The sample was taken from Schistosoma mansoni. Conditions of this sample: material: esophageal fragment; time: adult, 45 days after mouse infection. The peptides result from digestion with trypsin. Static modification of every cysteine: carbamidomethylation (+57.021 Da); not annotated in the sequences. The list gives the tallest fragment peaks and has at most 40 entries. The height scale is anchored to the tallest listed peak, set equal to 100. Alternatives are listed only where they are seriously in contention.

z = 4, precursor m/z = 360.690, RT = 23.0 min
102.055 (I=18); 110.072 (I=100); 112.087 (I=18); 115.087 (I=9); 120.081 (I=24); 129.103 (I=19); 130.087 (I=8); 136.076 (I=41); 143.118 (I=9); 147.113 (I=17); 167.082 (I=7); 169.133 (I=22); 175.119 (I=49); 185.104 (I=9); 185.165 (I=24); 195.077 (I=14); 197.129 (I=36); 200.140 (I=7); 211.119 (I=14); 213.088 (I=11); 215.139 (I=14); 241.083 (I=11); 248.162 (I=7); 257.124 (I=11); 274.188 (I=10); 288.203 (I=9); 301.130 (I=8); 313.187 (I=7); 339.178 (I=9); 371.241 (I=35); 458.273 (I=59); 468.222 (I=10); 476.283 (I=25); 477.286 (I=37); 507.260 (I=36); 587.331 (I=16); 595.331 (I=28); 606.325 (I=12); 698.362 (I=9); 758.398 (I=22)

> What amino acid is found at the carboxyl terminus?
Residue: arginine (R).

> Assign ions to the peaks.
110.072 (imm. H), 458.273 (y4), 175.119 (y1), 136.076 (imm. Y), 197.129 (PV internal), 371.241 (y3), 595.331 (y5), 169.133 (PV-CO internal), 758.398 (y6), 102.055 (a1), 112.087 (imm. R-NH3), 241.083 (b2-H2O), 274.188 (y2), 468.222 (b4-H2O), 301.130 (YH internal)

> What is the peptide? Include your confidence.
EEARPVYHSPVR
Match probability: 99%
Runners-up: none found

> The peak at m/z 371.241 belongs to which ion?
m/z 371.241 corresponds to y3, i.e. the last 3 residues (PVR), charge 1+.

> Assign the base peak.
mz=110.072; ion=imm. H; description=the immonium ion of histidine

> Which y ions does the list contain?
y1, y2, y3, y4, y5 and y6.